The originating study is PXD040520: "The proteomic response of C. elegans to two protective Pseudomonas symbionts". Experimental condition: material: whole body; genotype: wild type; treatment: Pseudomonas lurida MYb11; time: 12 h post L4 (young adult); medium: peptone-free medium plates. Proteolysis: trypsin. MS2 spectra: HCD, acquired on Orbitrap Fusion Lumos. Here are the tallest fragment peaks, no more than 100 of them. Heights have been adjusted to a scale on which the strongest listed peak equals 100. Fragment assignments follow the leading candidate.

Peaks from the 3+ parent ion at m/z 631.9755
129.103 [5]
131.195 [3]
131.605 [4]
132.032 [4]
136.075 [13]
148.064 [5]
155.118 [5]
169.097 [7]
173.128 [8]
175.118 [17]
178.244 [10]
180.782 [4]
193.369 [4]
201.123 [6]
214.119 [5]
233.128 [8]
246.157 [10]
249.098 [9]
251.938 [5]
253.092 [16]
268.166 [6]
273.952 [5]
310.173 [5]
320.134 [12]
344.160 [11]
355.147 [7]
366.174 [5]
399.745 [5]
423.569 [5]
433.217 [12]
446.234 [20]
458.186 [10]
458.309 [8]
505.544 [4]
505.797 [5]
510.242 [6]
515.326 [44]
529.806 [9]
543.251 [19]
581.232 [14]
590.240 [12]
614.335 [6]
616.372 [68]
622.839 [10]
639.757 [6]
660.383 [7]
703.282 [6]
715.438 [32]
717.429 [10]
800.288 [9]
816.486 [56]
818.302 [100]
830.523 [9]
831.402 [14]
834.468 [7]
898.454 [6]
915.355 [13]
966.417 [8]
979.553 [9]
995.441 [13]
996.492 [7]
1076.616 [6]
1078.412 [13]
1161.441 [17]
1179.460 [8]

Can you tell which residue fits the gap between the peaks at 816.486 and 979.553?
The spacing comes out at 163.067. That corresponds to tyrosine (Y), residue mass 163.063.

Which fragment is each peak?
175.118 [y1 +R], 458.309 [y4 +ALV], 515.326 [y5 +G], 616.372 [y6 +T], 715.438 [y7 +V], 816.486 [y8 +T], 979.553 [y9 +Y], 1076.616 [y10 +P], 543.251 [b5], 703.282 [b6 +C[Carbamidomethyl]], 818.302 [b7 +D], 915.355 [b8 +P], 458.186 [b8++], 1078.412 [b9 +Y], 1179.460 [b10 +T], 590.240 [b10++], 399.745 [y8-H2O++], 529.806 [y10-H2O++], 800.288 [b7-H2O], 1161.441 [b10-H2O], 581.232 [b10-H2O++], 173.128 [int TV-CO], 201.123 [int TV], 136.075 [imm. Y]

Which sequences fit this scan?
RPSSN[Deamidated]C[Carbamidomethyl]DPYTVTGALVR 95%

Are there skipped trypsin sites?
None present.